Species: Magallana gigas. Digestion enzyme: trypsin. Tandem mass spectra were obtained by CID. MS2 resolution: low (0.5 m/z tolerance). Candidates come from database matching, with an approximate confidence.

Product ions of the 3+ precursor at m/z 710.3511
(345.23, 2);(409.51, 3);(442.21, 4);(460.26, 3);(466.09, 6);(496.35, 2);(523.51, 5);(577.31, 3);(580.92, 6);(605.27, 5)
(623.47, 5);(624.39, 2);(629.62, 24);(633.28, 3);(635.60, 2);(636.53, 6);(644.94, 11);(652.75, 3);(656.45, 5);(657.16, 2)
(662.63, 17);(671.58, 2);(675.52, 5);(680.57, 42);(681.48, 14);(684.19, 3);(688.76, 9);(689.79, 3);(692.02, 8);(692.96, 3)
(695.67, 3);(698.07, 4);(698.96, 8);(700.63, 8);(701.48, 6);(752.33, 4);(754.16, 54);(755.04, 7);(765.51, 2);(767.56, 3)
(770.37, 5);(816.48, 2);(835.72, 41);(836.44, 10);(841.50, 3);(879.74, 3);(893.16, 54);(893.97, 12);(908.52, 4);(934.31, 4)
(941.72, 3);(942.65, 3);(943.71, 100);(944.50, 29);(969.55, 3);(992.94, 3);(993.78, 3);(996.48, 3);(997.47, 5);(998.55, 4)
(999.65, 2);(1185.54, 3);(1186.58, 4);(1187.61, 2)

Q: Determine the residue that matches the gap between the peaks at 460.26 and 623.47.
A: Peak-to-peak difference 163.21; matches tyrosine (Y), residue mass 163.06.

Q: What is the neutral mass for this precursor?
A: Neutral mass = 3 × (m/z − 1.00728) = 2128.031 Da.

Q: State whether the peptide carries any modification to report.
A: No modifications to list.

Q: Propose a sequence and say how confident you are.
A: SGVTDYFAQDDIHALHLAR
How sure: 0.99
Other possibilities: n/a

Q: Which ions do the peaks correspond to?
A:
345.23  b4
460.26  b5
496.35  y4
523.51  y9^2+
580.92  y10^2+
623.47  b6
624.39  b6 isotope
629.62  y16^3+
644.94  y11^2+
662.63  y17^3+ or y6-H2O
680.57  y6
681.48  y6 isotope
754.16  y13^2+
770.37  b7
835.72  y14^2+
841.50  b8
893.16  y15^2+
942.65  b17^2+
943.71  y16^2+
969.55  b9

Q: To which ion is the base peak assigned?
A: Ion y16^2+ is the peak at m/z 943.71: the last 16 residues (TDYFAQDDIHALHLAR), charge 2+.

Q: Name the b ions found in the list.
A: b4, b5, b6, b7, b8, b9 and b17.

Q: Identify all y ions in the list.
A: y4, y6, y9, y10, y11, y13, y14, y15 and y16.

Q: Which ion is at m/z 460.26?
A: m/z 460.26 = b5; the first 5 residues (SGVTD), charge 1+.